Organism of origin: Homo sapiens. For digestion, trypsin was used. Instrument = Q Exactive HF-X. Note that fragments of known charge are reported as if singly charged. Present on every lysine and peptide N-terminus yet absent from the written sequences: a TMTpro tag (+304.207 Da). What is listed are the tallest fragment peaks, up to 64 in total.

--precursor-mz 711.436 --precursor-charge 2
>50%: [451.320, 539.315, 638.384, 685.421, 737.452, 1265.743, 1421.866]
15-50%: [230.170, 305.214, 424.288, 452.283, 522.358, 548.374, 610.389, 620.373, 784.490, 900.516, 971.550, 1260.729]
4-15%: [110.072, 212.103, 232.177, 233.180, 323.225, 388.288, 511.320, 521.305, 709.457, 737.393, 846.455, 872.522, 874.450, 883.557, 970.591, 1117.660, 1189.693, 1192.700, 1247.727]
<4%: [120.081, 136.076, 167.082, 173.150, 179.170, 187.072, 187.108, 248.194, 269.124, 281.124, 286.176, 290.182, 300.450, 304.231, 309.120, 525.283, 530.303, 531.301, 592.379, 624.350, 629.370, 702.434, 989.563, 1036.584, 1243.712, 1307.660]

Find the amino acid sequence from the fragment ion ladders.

Precursor m/z 711.436 at 2+ works out to 1420.857 Da neutral mass.

The y ions, taken from the C-terminus, build up from water plus a proton (19.018):
y1 451.320: +432.302 = K(+304.21)
y2 522.358: +71.038 = A
y3 685.421: +163.063 = Y
y4 784.490: +99.069 = V
y5 883.557: +99.067 = V
y6 970.591: +87.034 = S
End of the y ladder to MH+: 451.27 = F with the terminal +304.21

Beginning at a proton (1.007), read the b ions from the N-terminus:
b1 452.283: +451.276 = F with the terminal +304.21
b2 539.315: +87.032 = S
b3 638.384: +99.069 = V
b4 737.452: +99.068 = V
b5 900.516: +163.064 = Y
b6 971.550: +71.034 = A
Gap between the last b ion and the whole peptide (MH+, less water): 432.30 = K(+304.21)

The peptide FSVVYAK is the match, with a theoretical mass of 1420.858 Da.

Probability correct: 0.99
Labelled peaks: 451.32 [y1] | 522.36 [y2] | 685.42 [y3] | 784.49 [y4] | 883.56 [y5] | 970.59 [y6] | 452.28 [b1] | 539.32 [b2] | 638.38 [b3] | 737.45 [b4] | 900.52 [b5] | 971.55 [b6] | 521.31 [b2-H2O] | 620.37 [b3-H2O] | 424.29 [a1] | 511.32 [a2] | 610.39 [a3] | 709.46 [a4] | 872.52 [a5] | 702.43 [prec-H2O²⁺] | 1421.87 [prec] | 187.11 [int SV] | 286.18 [int SVV] | 120.08 [imm. F] | 136.08 [imm. Y] | 305.21 [whole tag]